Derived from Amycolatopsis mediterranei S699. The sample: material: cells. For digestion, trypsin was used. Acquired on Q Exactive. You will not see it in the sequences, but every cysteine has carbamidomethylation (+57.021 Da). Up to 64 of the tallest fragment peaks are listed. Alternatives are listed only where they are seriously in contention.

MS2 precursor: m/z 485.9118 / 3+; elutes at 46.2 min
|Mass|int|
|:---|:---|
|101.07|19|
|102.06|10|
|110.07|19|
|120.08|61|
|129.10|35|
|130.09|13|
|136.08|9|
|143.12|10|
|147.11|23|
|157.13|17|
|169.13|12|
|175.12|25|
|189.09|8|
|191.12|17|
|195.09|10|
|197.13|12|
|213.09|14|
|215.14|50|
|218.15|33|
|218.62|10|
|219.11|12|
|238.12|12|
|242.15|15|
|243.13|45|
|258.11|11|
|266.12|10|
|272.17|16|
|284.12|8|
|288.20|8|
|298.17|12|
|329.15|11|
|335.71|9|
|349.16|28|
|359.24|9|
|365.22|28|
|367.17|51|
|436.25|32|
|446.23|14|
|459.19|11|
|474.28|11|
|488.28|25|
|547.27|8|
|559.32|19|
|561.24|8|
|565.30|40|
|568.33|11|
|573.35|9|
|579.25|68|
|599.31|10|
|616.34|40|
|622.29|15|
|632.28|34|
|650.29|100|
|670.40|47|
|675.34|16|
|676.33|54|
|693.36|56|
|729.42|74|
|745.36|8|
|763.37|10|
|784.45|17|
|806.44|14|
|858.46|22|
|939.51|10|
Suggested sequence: HGATPDALQEAFAK, high
Modified residues: none; Calculated monoisotopic mass: 1454.7154 Da; Error: -1.2 ppm; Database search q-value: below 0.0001; Source protein: Chaperone protein ClpB (clpB, A0A9R0P8C6); Position in protein: 130-143; Organism: Amycolatopsis mediterranei
Interpreted peaks: 147.11 (y1) | 218.15 (y2) | 365.22 (y3) | 436.25 (y4) | 565.30 (y5) | 693.36 (y6) | 806.44 (y7) | 195.09 (b2) | 266.12 (b3) | 367.17 (b4) | 579.25 (b6) | 650.29 (b7) | 763.37 (b8) | 129.10 (y1-H2O) | 130.09 (y1-NH3) | 675.34 (y6-H2O) | 676.33 (y6-NH3) | 349.16 (b4-H2O) | 561.24 (b6-H2O) | 632.28 (b7-H2O) | 745.36 (b8-H2O) | 622.29 (a7) | 191.12 (int AF-CO) | 213.09 (int PD) | 219.11 (int AF) | 242.15 (int LQ) | 258.11 (int QE) | 284.12 (int PDA) | 329.15 (int QEA) | 101.07 (Imm-Q) | 102.06 (Imm-E) | 110.07 (Imm-H) | 120.08 (Imm-F)